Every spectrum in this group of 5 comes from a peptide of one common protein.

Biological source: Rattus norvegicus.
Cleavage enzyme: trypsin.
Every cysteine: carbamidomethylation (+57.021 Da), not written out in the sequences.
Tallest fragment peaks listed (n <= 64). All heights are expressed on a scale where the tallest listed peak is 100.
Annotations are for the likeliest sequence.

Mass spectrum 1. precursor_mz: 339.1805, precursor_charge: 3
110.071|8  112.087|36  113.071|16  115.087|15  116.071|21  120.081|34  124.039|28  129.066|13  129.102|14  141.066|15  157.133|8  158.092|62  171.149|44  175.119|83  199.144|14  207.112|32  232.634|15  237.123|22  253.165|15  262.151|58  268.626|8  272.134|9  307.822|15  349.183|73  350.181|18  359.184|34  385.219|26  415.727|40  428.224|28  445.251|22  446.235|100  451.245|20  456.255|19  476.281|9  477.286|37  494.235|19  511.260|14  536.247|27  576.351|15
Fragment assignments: 446.235 -> y4, 175.119 -> y1, 349.183 -> y3, 158.092 -> a2, 262.151 -> y2, 415.727 -> y7^2+, 112.087 -> imm R-17, 359.184 -> y6^2+, 428.224 -> y4-18, 385.219 -> int. LRD, 451.245 -> y8^2+, 456.255 -> int. ALRD, 350.181 -> y6-18^2+, 272.134 -> int. RD
Leading candidate: NALRDPSSR
Confidence: near certain, 99%
Runners-up: n/a

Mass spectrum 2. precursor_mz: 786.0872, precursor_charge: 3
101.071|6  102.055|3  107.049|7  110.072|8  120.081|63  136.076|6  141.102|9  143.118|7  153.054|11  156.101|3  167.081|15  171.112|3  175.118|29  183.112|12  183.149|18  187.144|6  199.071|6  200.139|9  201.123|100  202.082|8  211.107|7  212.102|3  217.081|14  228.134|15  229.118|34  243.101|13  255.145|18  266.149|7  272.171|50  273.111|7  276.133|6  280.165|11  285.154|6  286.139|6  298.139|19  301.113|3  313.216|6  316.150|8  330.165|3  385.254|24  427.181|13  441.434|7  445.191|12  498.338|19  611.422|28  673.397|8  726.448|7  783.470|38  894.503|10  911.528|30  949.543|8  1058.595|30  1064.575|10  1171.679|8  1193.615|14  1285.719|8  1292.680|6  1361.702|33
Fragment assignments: 201.123 -> a2, 120.081 -> imm F, 272.171 -> y2, 783.470 -> y7, 229.118 -> b2, 1058.595 -> y9, 911.528 -> y8, 175.118 -> y1, 611.422 -> y5, 385.254 -> y3, 498.338 -> y4, 298.139 -> b3-18, 255.145 -> y2-17, 228.134 -> int. IN, 217.081 -> int. SE, 427.181 -> b4-18, 445.191 -> b4, 1064.575 -> y20^2+, 894.503 -> y8-17, 200.139 -> int. IN-28, 1171.679 -> y10, 1285.719 -> y11, 202.082 -> int. NS, 316.150 -> b3, 726.448 -> y6, 143.118 -> int. GL-28, 211.107 -> b2-18, 286.139 -> int. GDI, 276.133 -> int. FQ, 285.154 -> int. GLN, 101.071 -> imm Q, 199.071 -> int. SE-18, 301.113 -> int. QGD, 330.165 -> int. ISE, 102.055 -> imm E, 171.112 -> int. GL
Leading candidate: DISEINSAAGLNLFQGDILLPR
Confidence: near certain, 99%
Runners-up: n/a

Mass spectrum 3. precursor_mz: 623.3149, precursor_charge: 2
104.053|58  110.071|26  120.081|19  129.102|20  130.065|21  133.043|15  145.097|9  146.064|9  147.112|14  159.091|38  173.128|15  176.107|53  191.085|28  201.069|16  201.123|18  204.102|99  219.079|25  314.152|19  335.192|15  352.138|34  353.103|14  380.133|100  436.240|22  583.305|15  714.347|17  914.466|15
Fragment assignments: 104.053 -> imm M, 191.085 -> a2, 219.079 -> b2, 436.240 -> y4, 129.102 -> y1-18, 120.081 -> imm F, 314.152 -> b3-18, 714.347 -> y6, 201.069 -> b2-18, 914.466 -> y8, 335.192 -> y3, 583.305 -> y5, 147.112 -> y1
Leading candidate: MSLSLMFTTSK
Confidence: near certain, 99%
Runners-up: n/a

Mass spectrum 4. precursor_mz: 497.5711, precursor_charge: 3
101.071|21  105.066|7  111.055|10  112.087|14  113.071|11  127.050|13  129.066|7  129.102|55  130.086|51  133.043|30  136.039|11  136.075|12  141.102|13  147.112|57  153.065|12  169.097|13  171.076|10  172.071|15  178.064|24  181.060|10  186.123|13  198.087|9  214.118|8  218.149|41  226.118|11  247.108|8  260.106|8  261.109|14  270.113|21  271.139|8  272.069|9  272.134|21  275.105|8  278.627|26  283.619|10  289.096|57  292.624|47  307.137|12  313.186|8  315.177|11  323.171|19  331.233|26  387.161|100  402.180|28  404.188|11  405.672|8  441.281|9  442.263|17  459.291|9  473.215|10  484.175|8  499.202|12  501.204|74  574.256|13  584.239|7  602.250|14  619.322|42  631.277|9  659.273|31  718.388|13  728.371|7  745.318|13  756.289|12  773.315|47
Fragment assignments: 387.161 -> b3, 501.204 -> b4, 147.112 -> y1, 289.096 -> int. CQ, 129.102 -> y1-18, 130.086 -> y1-17, 292.624 -> b5-18^2+, 773.315 -> b7, 619.322 -> y5, 218.149 -> y2, 659.273 -> b6, 133.043 -> imm C(cam), 402.180 -> int. CQL, 331.233 -> y3, 272.134 -> b2, 101.071 -> imm Q, 442.263 -> y4-17, 172.071 -> int. GN, 602.250 -> b5, 112.087 -> imm R-17, 718.388 -> y6, 186.123 -> int. NV-28, 745.318 -> a7, 574.256 -> a5, 756.289 -> b7-17, 473.215 -> int. CQLA, 459.291 -> y4, 441.281 -> y4-18, 631.277 -> a6, 484.175 -> b4-17, 260.106 -> int. VC, 313.186 -> int. QLA, 271.139 -> int. GNV, 214.118 -> int. NV, 584.239 -> b5-18
Leading candidate: RDDNTGNVCQLAK
Confidence: near certain, 99%
Runners-up: n/a

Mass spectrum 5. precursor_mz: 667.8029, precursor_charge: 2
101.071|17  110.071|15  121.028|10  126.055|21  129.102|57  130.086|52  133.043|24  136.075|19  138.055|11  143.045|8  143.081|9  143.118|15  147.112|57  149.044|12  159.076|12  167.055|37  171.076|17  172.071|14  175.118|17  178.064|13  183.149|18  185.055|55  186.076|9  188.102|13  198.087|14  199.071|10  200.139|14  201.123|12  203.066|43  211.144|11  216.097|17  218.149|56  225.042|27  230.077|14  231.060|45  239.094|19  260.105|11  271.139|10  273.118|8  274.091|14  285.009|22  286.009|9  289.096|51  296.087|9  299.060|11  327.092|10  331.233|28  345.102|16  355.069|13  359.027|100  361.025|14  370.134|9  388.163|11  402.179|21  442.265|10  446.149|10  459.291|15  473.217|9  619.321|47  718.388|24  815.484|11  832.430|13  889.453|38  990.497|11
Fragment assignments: 129.102 -> y1-18, 147.112 -> y1, 218.149 -> y2, 130.086 -> y1-17, 619.321 -> y5, 231.060 -> b2, 203.066 -> a2, 889.453 -> y8, 331.233 -> y3, 133.043 -> imm C(cam), 718.388 -> y6, 402.179 -> int. CQL, 101.071 -> imm Q, 345.102 -> b3, 459.291 -> y4, 200.139 -> y2-18, 832.430 -> y7, 201.123 -> y2-17, 388.163 -> int. VCQ, 990.497 -> y9, 327.092 -> b3-18, 271.139 -> int. GNV, 442.265 -> y4-17, 446.149 -> b4, 473.217 -> int. CQLA, 273.118 -> int. NTG
Leading candidate: DDNTGNVCQLAK
Confidence: near certain, 99%
Runners-up: n/a

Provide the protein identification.
Meprin A subunit alpha (Mep1a, Q64230).

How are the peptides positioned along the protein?
DISEINSAAGLNLFQGDILLPR (43-64), NALRDPSSR (67-75), RDDNTGNVCQLAK (365-377), DDNTGNVCQLAK (366-377), MSLSLMFTTSK (524-534).

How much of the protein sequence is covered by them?
Sequence coverage: 55/748 residues, 7%.